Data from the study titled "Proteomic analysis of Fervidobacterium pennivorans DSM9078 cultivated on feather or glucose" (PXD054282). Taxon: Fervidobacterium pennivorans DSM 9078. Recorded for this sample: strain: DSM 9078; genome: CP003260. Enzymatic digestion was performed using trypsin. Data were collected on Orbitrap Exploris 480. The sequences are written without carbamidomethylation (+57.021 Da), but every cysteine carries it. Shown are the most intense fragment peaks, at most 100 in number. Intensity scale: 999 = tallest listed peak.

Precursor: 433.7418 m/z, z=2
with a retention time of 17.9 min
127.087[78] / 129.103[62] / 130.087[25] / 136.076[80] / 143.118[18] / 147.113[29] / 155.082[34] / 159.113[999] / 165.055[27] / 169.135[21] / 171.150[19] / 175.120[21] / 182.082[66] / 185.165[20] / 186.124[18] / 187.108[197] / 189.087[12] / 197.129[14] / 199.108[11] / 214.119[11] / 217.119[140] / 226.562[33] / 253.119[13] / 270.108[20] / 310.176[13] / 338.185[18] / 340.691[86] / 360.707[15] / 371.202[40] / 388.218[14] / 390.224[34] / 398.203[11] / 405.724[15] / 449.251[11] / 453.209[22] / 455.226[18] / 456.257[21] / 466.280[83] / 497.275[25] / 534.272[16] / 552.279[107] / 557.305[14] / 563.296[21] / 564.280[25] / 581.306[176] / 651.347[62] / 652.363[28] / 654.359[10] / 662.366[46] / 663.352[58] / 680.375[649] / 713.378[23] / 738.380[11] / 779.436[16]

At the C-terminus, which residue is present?
Lysine, K.

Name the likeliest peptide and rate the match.
SVVDRYK
Certainty: 99%

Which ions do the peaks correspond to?
129.103: y1-H2O+; 130.087: y1-NH3+; 136.076: imm(Y); 147.113: y1+; 159.113: a2+; 187.108: b2+; 310.176: y2+; 340.691: y5++; 371.202: internal VDR; 390.224: y6++; 449.251: y3-NH3+; 466.280: y3+; 534.272: internal VDRY; 557.305: b5+; 563.296: y4-H2O+; 564.280: y4-NH3+; 581.306: y4+; 662.366: y5-H2O+; 663.352: y5-NH3+; 680.375: y5+; 779.436: y6+

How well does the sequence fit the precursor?
The calculated m/z comes out at 433.7402, for an error of +3.8 ppm.

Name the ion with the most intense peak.
The peak at m/z 159.113 belongs to a2+, i.e. the first 2 residues (SV), charge 1+, minus CO.